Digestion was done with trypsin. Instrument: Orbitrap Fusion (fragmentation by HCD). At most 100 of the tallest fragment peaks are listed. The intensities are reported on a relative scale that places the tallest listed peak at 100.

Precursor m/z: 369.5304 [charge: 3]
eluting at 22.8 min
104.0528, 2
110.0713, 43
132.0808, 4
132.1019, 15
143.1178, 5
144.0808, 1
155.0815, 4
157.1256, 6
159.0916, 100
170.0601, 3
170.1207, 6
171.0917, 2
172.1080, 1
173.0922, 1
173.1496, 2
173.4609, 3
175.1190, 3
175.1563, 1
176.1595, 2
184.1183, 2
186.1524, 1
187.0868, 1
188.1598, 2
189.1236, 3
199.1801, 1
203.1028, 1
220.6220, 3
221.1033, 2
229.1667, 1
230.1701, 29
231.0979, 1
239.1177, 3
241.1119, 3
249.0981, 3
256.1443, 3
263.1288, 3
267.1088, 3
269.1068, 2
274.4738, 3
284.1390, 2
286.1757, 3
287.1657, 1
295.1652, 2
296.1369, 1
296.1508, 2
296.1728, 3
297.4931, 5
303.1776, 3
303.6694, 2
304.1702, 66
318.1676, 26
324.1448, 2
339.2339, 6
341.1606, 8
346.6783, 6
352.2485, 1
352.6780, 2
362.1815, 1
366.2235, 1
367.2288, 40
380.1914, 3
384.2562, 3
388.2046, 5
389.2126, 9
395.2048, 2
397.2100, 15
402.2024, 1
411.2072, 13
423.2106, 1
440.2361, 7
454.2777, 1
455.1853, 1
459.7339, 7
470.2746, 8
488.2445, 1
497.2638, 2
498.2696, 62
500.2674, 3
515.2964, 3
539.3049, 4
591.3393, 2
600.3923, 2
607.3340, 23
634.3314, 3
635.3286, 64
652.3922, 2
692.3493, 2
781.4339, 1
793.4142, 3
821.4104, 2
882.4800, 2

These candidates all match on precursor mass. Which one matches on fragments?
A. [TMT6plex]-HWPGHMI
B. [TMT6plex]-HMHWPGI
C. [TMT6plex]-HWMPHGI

B
Counting the matched b and y ions gives 4 for A, 12 for B and 6 for C.

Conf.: 98%
Ions assigned:
imm W 159.0916
b3 635.3286
b2 498.2696
imm H 110.0713
b1 367.2288
cleaved tag 230.1701
b3 2+ 318.1676
a3 607.3340
y1 132.1019
b4 2+ 411.2072
a2 470.2746
int WPG 341.1606
b5 2+ 459.7339
a1 339.2339
int PG 155.0815
int MH-CO 241.1119
int WP-CO 256.1443
a4 793.4142
y3 286.1757
y2 189.1236
imm M 104.0528
int MH 269.1068
int HW-CO 296.1508
b1 2+ 184.1183
b4 821.4104
int WP 284.1390
int HW 324.1448
b4-H2O 2+ 402.2024
b6 2+ 488.2445
int MHW 455.1853